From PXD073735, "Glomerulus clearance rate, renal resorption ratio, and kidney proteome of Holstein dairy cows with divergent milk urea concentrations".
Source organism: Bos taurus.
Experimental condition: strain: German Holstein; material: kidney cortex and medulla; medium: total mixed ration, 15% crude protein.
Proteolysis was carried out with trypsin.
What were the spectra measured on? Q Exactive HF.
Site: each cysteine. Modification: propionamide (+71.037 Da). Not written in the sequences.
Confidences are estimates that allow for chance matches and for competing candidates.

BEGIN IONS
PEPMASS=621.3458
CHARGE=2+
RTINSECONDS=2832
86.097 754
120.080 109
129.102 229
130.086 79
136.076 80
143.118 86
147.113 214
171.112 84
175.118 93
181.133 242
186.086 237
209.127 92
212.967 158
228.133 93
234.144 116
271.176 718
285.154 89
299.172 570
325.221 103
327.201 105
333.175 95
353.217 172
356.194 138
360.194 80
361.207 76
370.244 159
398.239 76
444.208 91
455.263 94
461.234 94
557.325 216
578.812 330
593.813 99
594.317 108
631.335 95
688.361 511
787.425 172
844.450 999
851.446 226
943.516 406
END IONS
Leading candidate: AGGLVGVGGIQGEK (0.99)
Chemical formula: C53H92N16O18
Monoisotopic mass: 1240.6776 Da
Bonds covered: 9 of 13
Taxon: Bos taurus
Measured neutral mass: 1240.677 Da
Interpreted peaks: 86.097 [L/I immonium], 129.102 [y1-H2O], 130.086 [y1-NH3], 143.118 [internal GL-CO], 147.113 [y1], 171.112 [internal GL], 186.086 [b3], 228.133 [internal GGL], 271.176 [a4], 299.172 [b4], 327.201 [internal GGLV], 333.175 [y3], 356.194 [internal GGIQ], 370.244 [a5], 398.239 [b5], 444.208 [y4-NH3], 455.263 [b6], 461.234 [y4], 631.335 [y6], 688.361 [y7], 787.425 [y8], 844.450 [y9], 943.516 [y10]